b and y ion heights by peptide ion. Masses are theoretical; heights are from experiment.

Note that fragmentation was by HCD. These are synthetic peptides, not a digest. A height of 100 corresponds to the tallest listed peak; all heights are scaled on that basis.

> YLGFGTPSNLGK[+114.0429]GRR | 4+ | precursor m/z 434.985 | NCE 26
```text
    175.119 (6) y1
    277.155 (8) b2
    334.176 (3) b3
    344.204 (10) y5^2+
    366.876 (54) y9^3+
    400.746 (8) y6^2+
    457.768 (21) y7^2+
    481.245 (2) b4
    501.284 (39) y8^2+
    538.266 (52) b5
    549.810 (100) y9^2+
    600.334 (2) y10^2+
    628.845 (16) y11^2+
    639.314 (3) b6
    702.379 (1) y12^2+
    730.889 (2) y13^2+
```

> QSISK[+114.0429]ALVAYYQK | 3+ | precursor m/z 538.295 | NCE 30
```text
    147.113 (8) y1
    216.098 (6) b2
    275.171 (14) y2
    329.182 (5) b3
    336.671 (2) y5^2+
    386.205 (3) y6^2+
    416.214 (2) b4
    421.740 (3) b7^2+
    438.235 (26) y3
    599.335 (2) y9^2+
    601.298 (40) y4
    642.851 (5) y10^2+
    658.352 (2) b5
    672.335 (100) y5
    729.389 (6) b6
    771.404 (76) y6
    842.473 (8) b7
    884.488 (19) y7
    955.525 (9) y8
```

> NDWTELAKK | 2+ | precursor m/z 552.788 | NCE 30
```text
    147.113 (24) y1
    230.077 (62) b2
    275.208 (17) y2
    346.245 (17) y3
    416.156 (23) b3
    438.253 (37) y7^2+
    459.329 (17) y4
    495.766 (36) y8^2+
    517.204 (6) b4
    588.372 (30) y5
    689.419 (100) y6
    759.331 (2) b6
    830.368 (2) b7
    875.499 (87) y7
    990.525 (15) y8
```

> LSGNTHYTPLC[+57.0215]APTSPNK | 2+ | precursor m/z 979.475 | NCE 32
```text
    201.123 (5) b2
    261.156 (17) y2
    358.208 (85) y3
    445.241 (35) y4
    546.288 (6) y5
    610.294 (40) b6
    643.341 (90) y6
    714.378 (17) y7
    743.361 (13) y13^2+
    773.358 (47) b7
    874.409 (70) y8
    879.417 (6) y16^2+
    922.933 (9) y17^2+
    971.458 (23) b9
    1084.542 (100) b10
    1185.593 (52) y11
    1244.573 (13) b11
    1315.610 (24) b12
    1348.657 (33) y12
    1485.715 (12) y13
    1600.742 (6) b15
```

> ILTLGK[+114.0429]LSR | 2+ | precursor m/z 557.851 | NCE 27
```text
    175.119 (5) y1
    227.175 (40) b2
    262.151 (9) y2
    328.223 (20) b3
    337.701 (2) y5^2+
    375.235 (6) y3
    394.243 (5) y6^2+
    444.767 (37) y7^2+
    501.309 (19) y8^2+
    617.373 (7) y4
    674.394 (59) y5
    740.466 (3) b6
    787.478 (30) y6
    853.551 (3) b7
    888.526 (100) y7
    940.583 (1) b8
    1001.610 (8) y8
```

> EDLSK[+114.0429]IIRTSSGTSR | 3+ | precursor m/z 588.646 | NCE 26
```text
    175.119 (5) y1
    245.077 (14) b2
    358.161 (5) b3
    420.220 (5) y4
    426.220 (35) y8^2+
    482.762 (30) y9^2+
    535.304 (3) b8^2+
    539.304 (48) y10^2+
    585.828 (4) b9^2+
    594.284 (7) y6
    629.344 (5) b10^2+
    660.373 (41) y11^2+
    695.332 (10) y7
    701.370 (19) b12^2+
    703.889 (100) y12^2+
    760.431 (58) y13^2+
    800.415 (4) b6
    817.945 (18) y14^2+
```

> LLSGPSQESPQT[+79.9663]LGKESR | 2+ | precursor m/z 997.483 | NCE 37
```text
    175.119 (18) y1
    227.175 (28) b2
    262.151 (57) y2
    391.194 (31) y3
    519.289 (20) y4
    576.310 (100) y5
    689.394 (65) y6
    1095.519 (23) y9
    1182.551 (13) y10
```

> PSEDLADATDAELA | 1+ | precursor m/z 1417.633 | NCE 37
```text
    185.092 (20) b2
    314.135 (18) b3
    429.162 (100) b4
    542.246 (16) b5
    613.283 (11) b6
    728.310 (11) b7
    799.347 (3) b8
```

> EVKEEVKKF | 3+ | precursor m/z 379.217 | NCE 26
```text
    166.086 (11) y1
    229.118 (1) b2
    261.176 (74) y4^2+
    294.181 (14) y2
    325.697 (3) y5^2+
    390.219 (5) y6^2+
    421.735 (2) b7^2+
    422.276 (23) y3
    454.266 (34) y7^2+
    485.782 (100) b8^2+
    503.800 (7) y8^2+
    521.345 (5) y4
    615.298 (4) b5
    650.387 (3) y5
    779.430 (4) y6
    842.462 (3) b7
```

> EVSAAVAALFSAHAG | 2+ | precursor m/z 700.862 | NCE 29
```text
    229.118 (34) b2
    284.135 (37) y3
    316.150 (12) b3
    355.172 (12) y4
    387.187 (14) b4
    442.204 (34) y5
    458.225 (49) b5
    472.253 (8) y10^2+
    557.293 (11) b6
    589.273 (46) y6
    628.330 (10) b7
    699.367 (10) b8
    702.357 (32) y7
    773.394 (55) y8
    844.431 (100) y9
    943.500 (57) y10
    1014.537 (39) y11
    1085.574 (15) y12
    1172.606 (40) y13
```

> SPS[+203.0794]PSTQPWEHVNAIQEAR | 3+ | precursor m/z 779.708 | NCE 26
```text
    175.119 (4) y1
    185.092 (25) b2
    246.156 (18) y2
    503.257 (6) y4
    519.278 (4) y9^2+
    616.341 (5) y5
    725.365 (19) y12^2+
    801.421 (22) y7
    839.918 (5) y14^2+
    883.434 (4) y15^2+
    900.490 (5) y8
    931.961 (100) y16^2+
    1037.549 (5) y9
    1077.016 (6) y17^2+
    1449.723 (17) y12
```

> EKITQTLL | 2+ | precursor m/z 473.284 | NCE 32
```text
    132.102 (100) y1
    245.186 (36) y2
    258.145 (13) b2
    300.671 (2) b5^2+
    346.234 (3) y3
    371.229 (33) b3
    472.277 (19) b4
    600.335 (26) b5
    701.383 (61) b6
    814.467 (11) b7
```

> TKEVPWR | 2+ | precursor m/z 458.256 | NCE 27
```text
    175.119 (4) y1
    230.150 (20) b2
    359.193 (11) b3
    407.732 (14) y6^2+
    458.251 (100) y3
    557.319 (27) y4
    686.362 (94) y5
    814.457 (1) y6
```